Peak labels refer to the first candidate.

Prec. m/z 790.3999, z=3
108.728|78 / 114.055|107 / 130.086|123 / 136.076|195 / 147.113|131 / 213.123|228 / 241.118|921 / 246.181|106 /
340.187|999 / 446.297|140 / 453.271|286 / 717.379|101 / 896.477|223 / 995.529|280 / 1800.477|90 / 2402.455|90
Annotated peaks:
147.113 → y1 +K
246.181 → y2 +V
446.297 → y4 +SL
896.477 → y8
241.118 → b2 +[Delta:H(2)C(2)]-VD
340.187 → b3 +V
453.271 → b4 +I
717.379 → b6 +YT
130.086 → y1-NH3
213.123 → a2
136.076 → immonium Y
Rank 1: [Delta:H(2)C(2)]-VDVIYTNTDNNVVSAYESLVK 40%; anything else 60%

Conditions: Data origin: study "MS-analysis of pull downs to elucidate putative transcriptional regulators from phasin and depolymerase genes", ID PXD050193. The analysed material came from Cupriavidus necator H16. Sample details: strain: Re2058/pCB113 (derived from H16); material: promoter pull-down eluate from crude protein extract; medium: mineral salts medium with canola oil and urea; treatment: promoter DNA pull-down. Proteolysis: trypsin. The spectra were recorded on Q Exactive HF. The peak lists were processed by MaxQuant, which moves fragments of known charge to their 1+ m/z.